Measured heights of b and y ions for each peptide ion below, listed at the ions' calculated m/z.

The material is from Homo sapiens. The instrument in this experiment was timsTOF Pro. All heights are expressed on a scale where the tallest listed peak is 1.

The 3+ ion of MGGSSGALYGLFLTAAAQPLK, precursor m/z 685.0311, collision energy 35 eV
```
799.467 -> 1.000 (y8)
627.382 -> 0.870 (y6)
698.420 -> 0.728 (y7)
357.250 -> 0.522 (y3)
485.308 -> 0.522 (y4)
556.345 -> 0.511 (y5)
994.466 -> 0.511 (b11)
881.382 -> 0.478 (b10)
333.123 -> 0.424 (b4)
661.297 -> 0.239 (b8)
```

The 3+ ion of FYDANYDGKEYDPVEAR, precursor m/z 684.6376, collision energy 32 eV
```
571.320 -> 1.000 (y5)
871.387 -> 0.886 (y15++)
375.199 -> 0.515 (y3)
952.919 -> 0.510 (y16++)
721.333 -> 0.437 (y12++)
639.802 -> 0.365 (y11++)
246.156 -> 0.356 (y2)
311.139 -> 0.334 (b2)
426.166 -> 0.295 (b3)
813.873 -> 0.292 (y14++)
778.355 -> 0.237 (y13++)
497.203 -> 0.220 (b4)
611.246 -> 0.209 (b5)
686.347 -> 0.209 (y6)
1203.495 -> 0.209 (b10)
1074.453 -> 0.203 (b9)
474.267 -> 0.195 (y4)
582.288 -> 0.195 (y10++)
849.410 -> 0.184 (y7)
741.296 -> 0.167 (b12++)
1441.659 -> 0.164 (y12)
789.823 -> 0.153 (b13++)
889.336 -> 0.139 (b7)
946.358 -> 0.136 (b8)
978.453 -> 0.123 (y8)
553.777 -> 0.103 (y9++)
1163.569 -> 0.064 (y10)
1106.548 -> 0.061 (y9)
1278.596 -> 0.056 (y11)
286.164 -> 0.028 (y5++)
```

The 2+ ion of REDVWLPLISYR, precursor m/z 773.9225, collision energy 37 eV
```
401.178 -> 1.000 (b3)
799.410 -> 0.717 (b6)
1122.631 -> 0.559 (b9)
500.246 -> 0.553 (b4)
748.435 -> 0.460 (y6)
1009.547 -> 0.415 (b8)
286.151 -> 0.375 (b2)
1047.599 -> 0.349 (y8)
1209.663 -> 0.329 (b10)
425.214 -> 0.283 (y3)
686.326 -> 0.243 (b5)
538.298 -> 0.211 (y4)
1146.667 -> 0.197 (y9)
861.519 -> 0.151 (y7)
1372.726 -> 0.066 (b11)
```

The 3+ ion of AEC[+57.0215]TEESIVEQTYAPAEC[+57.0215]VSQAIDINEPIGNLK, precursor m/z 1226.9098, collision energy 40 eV
```
1034.523 -> 1.000 (y19++)
756.407 -> 0.731 (y14++)
641.398 -> 0.627 (y6)
770.441 -> 0.575 (y7)
1330.647 -> 0.500 (y24++)
1070.041 -> 0.485 (y20++)
431.261 -> 0.478 (y4)
920.367 -> 0.478 (b8)
720.250 -> 0.425 (b6)
712.891 -> 0.403 (y13++)
1151.573 -> 0.403 (y21++)
1225.679 -> 0.403 (y11)
1202.097 -> 0.373 (y22++)
1148.478 -> 0.351 (b10)
591.208 -> 0.321 (b5)
1540.647 -> 0.306 (b13)
1611.684 -> 0.306 (b14)
1112.595 -> 0.254 (y10)
462.165 -> 0.231 (b4)
1276.536 -> 0.224 (b11)
1480.240 -> 0.224 (y27++)
1377.584 -> 0.194 (b12)
885.956 -> 0.172 (y16++)
997.568 -> 0.172 (y9)
884.484 -> 0.164 (y8)
807.283 -> 0.082 (b7)
374.240 -> 0.075 (y3)
1019.435 -> 0.075 (b9)
```

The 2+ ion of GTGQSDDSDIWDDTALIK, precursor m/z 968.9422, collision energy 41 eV
```
775.420 -> 1.000 (y7)
661.242 -> 0.747 (b7)
1506.696 -> 0.675 (y13)
748.274 -> 0.590 (b8)
863.301 -> 0.554 (b9)
660.393 -> 0.542 (y6)
1189.610 -> 0.470 (y10)
961.499 -> 0.434 (y8)
1162.465 -> 0.434 (b11)
216.098 -> 0.422 (b3)
545.366 -> 0.241 (y5)
373.281 -> 0.133 (y3)
```

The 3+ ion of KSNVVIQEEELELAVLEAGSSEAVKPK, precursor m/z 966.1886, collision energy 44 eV
```
699.859 -> 1.000 (b12++)
841.454 -> 0.554 (b15++)
641.398 -> 0.510 (b6)
578.796 -> 0.456 (b10++)
244.166 -> 0.446 (y2)
791.920 -> 0.446 (b14++)
693.385 -> 0.441 (y14++)
1234.660 -> 0.427 (y23++)
528.314 -> 0.377 (b5)
514.275 -> 0.323 (b9++)
756.401 -> 0.323 (b13++)
635.338 -> 0.319 (b11++)
1102.574 -> 0.309 (y11)
1185.126 -> 0.309 (y22++)
1156.584 -> 0.299 (b10)
758.441 -> 0.294 (y7)
657.867 -> 0.270 (y13++)
769.457 -> 0.270 (b7)
542.366 -> 0.260 (y5)
1215.658 -> 0.245 (y12)
845.473 -> 0.235 (y8)
902.494 -> 0.230 (y9)
372.261 -> 0.221 (y3)
330.177 -> 0.216 (b3)
429.246 -> 0.196 (b4)
898.499 -> 0.172 (b8)
962.517 -> 0.172 (b17++)
1027.542 -> 0.167 (b9)
1384.732 -> 0.167 (y26++)
1314.726 -> 0.152 (y13)
423.240 -> 0.142 (y8++)
1263.153 -> 0.123 (b24++)
671.409 -> 0.118 (y6)
487.269 -> 0.108 (y10++)
608.333 -> 0.108 (y12++)
897.996 -> 0.108 (b16++)
1398.711 -> 0.054 (b12)
973.531 -> 0.049 (y10)
```

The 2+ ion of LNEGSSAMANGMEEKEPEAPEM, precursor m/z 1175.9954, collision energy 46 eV
```
588.262 -> 1.000 (b6)
501.230 -> 0.775 (b5)
357.177 -> 0.573 (b3)
975.420 -> 0.540 (b10)
659.299 -> 0.438 (b7)
414.198 -> 0.393 (b4)
```

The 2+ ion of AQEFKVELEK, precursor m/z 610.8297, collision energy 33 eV
```
518.282 -> 1.000 (y4)
200.103 -> 0.992 (b2)
389.239 -> 0.818 (y3)
945.504 -> 0.694 (b8)
832.420 -> 0.554 (b7)
703.377 -> 0.512 (b6)
604.309 -> 0.504 (b5)
329.146 -> 0.397 (b3)
745.445 -> 0.339 (y6)
892.514 -> 0.339 (y7)
1021.556 -> 0.273 (y8)
1074.547 -> 0.264 (b9)
617.350 -> 0.240 (y5)
```

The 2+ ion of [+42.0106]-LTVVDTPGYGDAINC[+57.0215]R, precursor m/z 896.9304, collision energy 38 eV
```
671.361 -> 1.000 (b6)
455.286 -> 0.892 (b4)
449.193 -> 0.692 (y3)
335.150 -> 0.623 (y2)
805.362 -> 0.500 (y7)
1025.447 -> 0.477 (y9)
1122.500 -> 0.446 (y10)
356.218 -> 0.385 (b3)
570.313 -> 0.377 (b5)
633.314 -> 0.369 (y5)
1338.574 -> 0.346 (y12)
748.341 -> 0.323 (y6)
968.425 -> 0.192 (y8)
1437.643 -> 0.177 (y13)
562.277 -> 0.092 (y4)
1160.547 -> 0.077 (b11)
1223.547 -> 0.077 (y11)
```

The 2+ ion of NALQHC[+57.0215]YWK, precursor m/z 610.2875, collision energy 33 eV
```
299.171 -> 1.000 (b3)
656.286 -> 0.954 (y4)
333.192 -> 0.682 (y2)
724.320 -> 0.675 (b6)
921.404 -> 0.656 (y6)
1034.488 -> 0.589 (y7)
1105.525 -> 0.404 (y8)
793.345 -> 0.397 (y5)
496.255 -> 0.324 (y3)
564.289 -> 0.285 (b5)
887.383 -> 0.245 (b7)
1073.462 -> 0.172 (b8)
```

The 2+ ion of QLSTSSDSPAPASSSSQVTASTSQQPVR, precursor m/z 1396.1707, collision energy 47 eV
```
371.240 -> 1.000 (y3)
430.230 -> 0.986 (b4)
902.469 -> 0.873 (y8)
806.353 -> 0.831 (b8)
517.262 -> 0.774 (b5)
974.443 -> 0.761 (b10)
714.389 -> 0.690 (y6)
499.299 -> 0.676 (y4)
719.321 -> 0.662 (b7)
815.437 -> 0.662 (y7)
973.506 -> 0.662 (y9)
1173.622 -> 0.634 (y11)
1229.564 -> 0.591 (b13)
1301.681 -> 0.591 (y12)
1562.777 -> 0.563 (y15)
627.357 -> 0.423 (y5)
604.294 -> 0.394 (b6)
1074.554 -> 0.338 (y10)
1388.713 -> 0.155 (y13)
```

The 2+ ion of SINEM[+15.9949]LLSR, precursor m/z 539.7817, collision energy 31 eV
```
488.319 -> 1.000 (y4)
878.440 -> 0.473 (y7)
764.397 -> 0.415 (y6)
635.354 -> 0.358 (y5)
315.166 -> 0.319 (b3)
591.244 -> 0.289 (b5)
375.235 -> 0.269 (y3)
262.151 -> 0.223 (y2)
704.328 -> 0.150 (b6)
```

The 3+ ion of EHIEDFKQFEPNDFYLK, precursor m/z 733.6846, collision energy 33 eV
```
260.197 -> 1.000 (y2)
380.193 -> 0.906 (b3)
423.260 -> 0.812 (y3)
267.109 -> 0.688 (b2)
587.780 -> 0.602 (b9++)
448.729 -> 0.570 (y7++)
624.262 -> 0.492 (b5)
910.430 -> 0.477 (y14++)
652.301 -> 0.438 (b10++)
1172.562 -> 0.438 (y9)
650.814 -> 0.422 (y10++)
788.396 -> 0.422 (y12++)
513.251 -> 0.414 (y8++)
514.246 -> 0.406 (b8++)
1300.621 -> 0.398 (y10)
815.363 -> 0.375 (b13++)
1025.494 -> 0.367 (y8)
509.235 -> 0.344 (b4)
450.217 -> 0.336 (b7++)
714.862 -> 0.328 (y11++)
896.451 -> 0.328 (y7)
771.331 -> 0.320 (b6)
570.329 -> 0.273 (y4)
799.398 -> 0.273 (y6)
966.973 -> 0.266 (y15++)
970.429 -> 0.266 (b15++)
685.356 -> 0.250 (y5)
1035.502 -> 0.219 (y16++)
1174.553 -> 0.211 (b9)
899.426 -> 0.078 (b7)
```